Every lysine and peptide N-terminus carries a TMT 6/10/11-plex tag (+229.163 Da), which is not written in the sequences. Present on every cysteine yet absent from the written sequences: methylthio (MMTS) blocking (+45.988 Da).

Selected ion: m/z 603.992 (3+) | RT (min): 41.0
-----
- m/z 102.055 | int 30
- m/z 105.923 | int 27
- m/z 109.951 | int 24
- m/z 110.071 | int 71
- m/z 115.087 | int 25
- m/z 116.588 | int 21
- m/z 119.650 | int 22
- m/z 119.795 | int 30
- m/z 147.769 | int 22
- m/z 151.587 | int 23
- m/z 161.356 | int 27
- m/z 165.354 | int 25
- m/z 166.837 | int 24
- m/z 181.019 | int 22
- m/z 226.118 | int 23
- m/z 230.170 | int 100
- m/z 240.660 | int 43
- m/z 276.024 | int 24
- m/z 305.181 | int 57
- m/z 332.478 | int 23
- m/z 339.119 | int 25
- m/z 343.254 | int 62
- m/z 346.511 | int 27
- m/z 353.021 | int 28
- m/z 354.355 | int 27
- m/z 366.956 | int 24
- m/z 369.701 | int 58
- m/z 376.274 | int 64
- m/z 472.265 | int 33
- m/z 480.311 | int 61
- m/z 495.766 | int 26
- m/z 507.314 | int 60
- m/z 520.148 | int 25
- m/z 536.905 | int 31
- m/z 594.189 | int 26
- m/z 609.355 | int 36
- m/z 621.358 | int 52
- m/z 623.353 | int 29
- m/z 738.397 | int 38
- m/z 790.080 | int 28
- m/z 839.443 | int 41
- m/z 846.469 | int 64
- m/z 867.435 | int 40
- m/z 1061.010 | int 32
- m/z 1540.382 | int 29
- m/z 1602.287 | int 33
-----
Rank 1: LHEEEPPQNMK
Confidence in the match: confident, 99%
Competing matches: -
Chemical formula: C73[13C]8H130N18[15N]2O24S
Calculated monoisotopic mass: 1808.9497 Da
Bond coverage: 9 of 10
Protein match: Eukaryotic translation initiation factor 2A (EIF2A, G1TAW7)
Residues: 461-471
Neutral mass: 1808.954 Da
Fragment annotation:
-----
- m/z 102.055 | int 30 | ann imm. E
- m/z 105.923 | int 27 | ann unknown
- m/z 109.951 | int 24 | ann unknown
- m/z 110.071 | int 71 | ann imm. H
- m/z 115.087 | int 25 | ann unknown
- m/z 116.588 | int 21 | ann unknown
- m/z 119.650 | int 22 | ann unknown
- m/z 119.795 | int 30 | ann unknown
- m/z 147.769 | int 22 | ann unknown
- m/z 151.587 | int 23 | ann unknown
- m/z 161.356 | int 27 | ann unknown
- m/z 165.354 | int 25 | ann unknown
- m/z 166.837 | int 24 | ann unknown
- m/z 181.019 | int 22 | ann unknown
- m/z 226.118 | int 23 | ann int PQ
- m/z 230.170 | int 100 | ann whole tag
- m/z 240.660 | int 43 | ann b2++
- m/z 276.024 | int 24 | ann unknown
- m/z 305.181 | int 57 | ann b3++
- m/z 332.478 | int 23 | ann unknown
- m/z 339.119 | int 25 | ann unknown
- m/z 343.254 | int 62 | ann b1
- m/z 346.511 | int 27 | ann unknown
- m/z 353.021 | int 28 | ann unknown
- m/z 354.355 | int 27 | ann unknown
- m/z 366.956 | int 24 | ann unknown
- m/z 369.701 | int 58 | ann b4++
- m/z 376.274 | int 64 | ann y1
- m/z 472.265 | int 33 | ann y6++
- m/z 480.311 | int 61 | ann b2
- m/z 495.766 | int 26 | ann unknown
- m/z 507.314 | int 60 | ann y2
- m/z 520.148 | int 25 | ann unknown
- m/z 536.905 | int 31 | ann unknown
- m/z 594.189 | int 26 | ann unknown
- m/z 609.355 | int 36 | ann b3
- m/z 621.358 | int 52 | ann y3
- m/z 623.353 | int 29 | ann unknown
- m/z 738.397 | int 38 | ann b4
- m/z 790.080 | int 28 | ann unknown
- m/z 839.443 | int 41 | ann a5
- m/z 846.469 | int 64 | ann y5
- m/z 867.435 | int 40 | ann b5
- m/z 1061.010 | int 32 | ann unknown
- m/z 1540.382 | int 29 | ann unknown
- m/z 1602.287 | int 33 | ann unknown
-----

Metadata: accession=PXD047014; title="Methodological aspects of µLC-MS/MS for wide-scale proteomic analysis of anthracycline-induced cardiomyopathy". The sample analysed here came from Oryctolagus cuniculus. Sample conditions: strain: New Zealand White; material: left ventricular myocardium; tmt channels: daunorubicin-treated and saline control, 3 animals each. Proteins were cut into peptides with trypsin. Run on Q Exactive, fragmented with HCD.